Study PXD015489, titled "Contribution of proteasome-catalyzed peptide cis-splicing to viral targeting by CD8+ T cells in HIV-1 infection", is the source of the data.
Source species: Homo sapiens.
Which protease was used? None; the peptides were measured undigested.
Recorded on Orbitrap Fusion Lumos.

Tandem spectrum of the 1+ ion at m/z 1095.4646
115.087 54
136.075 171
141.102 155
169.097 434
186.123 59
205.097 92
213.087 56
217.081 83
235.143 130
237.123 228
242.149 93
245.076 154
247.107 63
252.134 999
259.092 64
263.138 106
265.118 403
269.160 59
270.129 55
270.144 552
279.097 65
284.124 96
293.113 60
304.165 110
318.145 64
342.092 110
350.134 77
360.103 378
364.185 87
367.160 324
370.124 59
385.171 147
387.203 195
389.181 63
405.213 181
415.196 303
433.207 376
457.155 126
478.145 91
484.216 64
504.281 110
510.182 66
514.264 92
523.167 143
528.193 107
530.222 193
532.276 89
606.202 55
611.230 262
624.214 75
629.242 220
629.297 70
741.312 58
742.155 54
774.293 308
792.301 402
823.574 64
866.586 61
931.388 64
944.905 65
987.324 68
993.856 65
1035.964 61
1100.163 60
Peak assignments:
205.10  y(1) +W
304.17  y(2) +V
245.08  b(2) +DE
360.10  b(3) +D
457.16  b(4) +P
528.19  b(5) +A
629.24  b(6) +T
792.30  b(7) +Y
510.18  b(5)-H2O
611.23  b(6)-H2O
774.29  b(7)-H2O
217.08  a(2)
252.13  PAT-H2O internal
270.14  PAT internal
284.12  DPA internal
364.19  TYV internal
385.17  DPAT internal
433.21  PATY internal
532.28  PATYV internal
136.08  immonium Y
Peptide candidates: {"DEDPATYVW": "confident, 99%"}
PTMs: none
Precursor mass error: +1.5 ppm
Explained intensity: 49%
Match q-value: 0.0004
Observed mass: 1094.457 Da
Order not shown by the fragments: D1-E2